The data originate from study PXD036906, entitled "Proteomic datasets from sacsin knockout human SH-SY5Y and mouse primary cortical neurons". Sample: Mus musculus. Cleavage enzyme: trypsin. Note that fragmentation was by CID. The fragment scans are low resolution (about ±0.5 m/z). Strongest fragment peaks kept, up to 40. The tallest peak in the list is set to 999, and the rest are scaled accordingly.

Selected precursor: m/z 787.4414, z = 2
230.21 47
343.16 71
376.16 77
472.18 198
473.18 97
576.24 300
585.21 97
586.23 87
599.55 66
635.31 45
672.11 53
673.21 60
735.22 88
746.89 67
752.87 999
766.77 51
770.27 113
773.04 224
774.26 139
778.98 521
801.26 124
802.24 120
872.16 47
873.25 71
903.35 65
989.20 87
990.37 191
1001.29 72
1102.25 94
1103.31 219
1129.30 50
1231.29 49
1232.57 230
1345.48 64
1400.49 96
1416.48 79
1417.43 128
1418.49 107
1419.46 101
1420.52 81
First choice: (tmt)-LELSEAQQSALR
Match probability: 0.99
Competing matches: none found
Modifications: a TMT 6/10/11-plex tag on the N-terminus | Molecular formula: C64[13C]4H117N18[15N]O23 | Calculated mass: 1572.8674 Da | Precursor mass error: +0.5 ppm | Intensity explained: 19% | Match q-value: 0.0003 | Taxon: Mus musculus | Observed mass: 1572.868 Da | Stretches of unproven order: Q7-R12
What each peak is: b1 (343.16) | b2 (472.18) | b3 (585.21) | b4 (672.11) | y7 (773.04) | b5 (801.26) | b6 (872.16) | y9 (989.20) | y10 (1102.25) | y11 (1231.29)